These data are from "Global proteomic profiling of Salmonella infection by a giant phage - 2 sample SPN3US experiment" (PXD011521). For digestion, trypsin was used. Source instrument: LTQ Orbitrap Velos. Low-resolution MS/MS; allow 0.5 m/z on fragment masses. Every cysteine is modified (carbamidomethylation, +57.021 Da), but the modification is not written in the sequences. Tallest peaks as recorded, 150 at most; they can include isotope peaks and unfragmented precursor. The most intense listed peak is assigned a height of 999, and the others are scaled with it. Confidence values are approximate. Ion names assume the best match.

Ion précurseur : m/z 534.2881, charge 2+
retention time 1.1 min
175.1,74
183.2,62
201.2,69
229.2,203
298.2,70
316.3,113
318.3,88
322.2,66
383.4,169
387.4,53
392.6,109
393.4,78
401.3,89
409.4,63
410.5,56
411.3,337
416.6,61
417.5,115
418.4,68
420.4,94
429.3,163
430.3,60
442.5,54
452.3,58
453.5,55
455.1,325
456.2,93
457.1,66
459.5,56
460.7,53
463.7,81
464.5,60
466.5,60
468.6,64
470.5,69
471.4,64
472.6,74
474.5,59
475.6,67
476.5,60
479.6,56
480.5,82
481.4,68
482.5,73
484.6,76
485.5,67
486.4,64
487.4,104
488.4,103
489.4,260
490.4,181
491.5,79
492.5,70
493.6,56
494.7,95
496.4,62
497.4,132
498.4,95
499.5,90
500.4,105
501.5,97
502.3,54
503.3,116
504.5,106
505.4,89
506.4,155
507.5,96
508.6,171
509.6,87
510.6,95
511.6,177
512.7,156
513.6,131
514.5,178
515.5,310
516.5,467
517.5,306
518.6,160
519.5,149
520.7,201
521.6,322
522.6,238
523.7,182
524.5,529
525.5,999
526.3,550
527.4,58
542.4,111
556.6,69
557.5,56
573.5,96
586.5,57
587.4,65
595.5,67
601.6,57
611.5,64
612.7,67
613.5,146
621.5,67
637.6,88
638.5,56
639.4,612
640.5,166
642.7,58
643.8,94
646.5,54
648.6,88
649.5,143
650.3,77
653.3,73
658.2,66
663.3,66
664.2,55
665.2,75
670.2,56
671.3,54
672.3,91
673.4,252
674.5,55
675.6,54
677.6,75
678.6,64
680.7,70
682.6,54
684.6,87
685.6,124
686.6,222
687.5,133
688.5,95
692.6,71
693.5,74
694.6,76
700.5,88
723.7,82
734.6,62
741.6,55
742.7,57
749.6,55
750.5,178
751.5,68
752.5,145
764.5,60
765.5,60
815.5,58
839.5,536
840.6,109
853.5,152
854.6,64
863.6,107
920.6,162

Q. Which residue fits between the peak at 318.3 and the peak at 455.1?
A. Subtraction gives 136.8, which matches the residue mass of histidine (H) (137.1).

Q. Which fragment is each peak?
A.
318.3  y3
455.1  y4
526.3  y5
639.4  y6
752.5  y7
839.5  y8
420.4  y8++
229.2  b2
316.3  b3
429.3  b4
542.4  b5
613.5  b6
750.5  b7
863.6  b8
920.6  b9
621.5  y6-H2O
595.5  b6-H2O
201.2  a2
401.3  a4
411.3  b4-H2O or y8-H2O++
525.5  precursor-H2O++
430.3  b4 isotope
456.2  y4 isotope
527.4  y5 isotope
640.5  y6 isotope
751.5  b7 isotope
840.6  y8 isotope

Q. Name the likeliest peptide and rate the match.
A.
* LDSLLAHLGE - 0.99

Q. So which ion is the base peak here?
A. The signal at m/z 525.5 corresponds to precursor-H2O++, namely the whole peptide after loss of water.

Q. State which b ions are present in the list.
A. b2, b3, b4, b5, b6, b7, b8 and b9.

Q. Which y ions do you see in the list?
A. y3, y4, y5, y6, y7 and y8.

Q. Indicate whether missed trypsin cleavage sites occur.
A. No.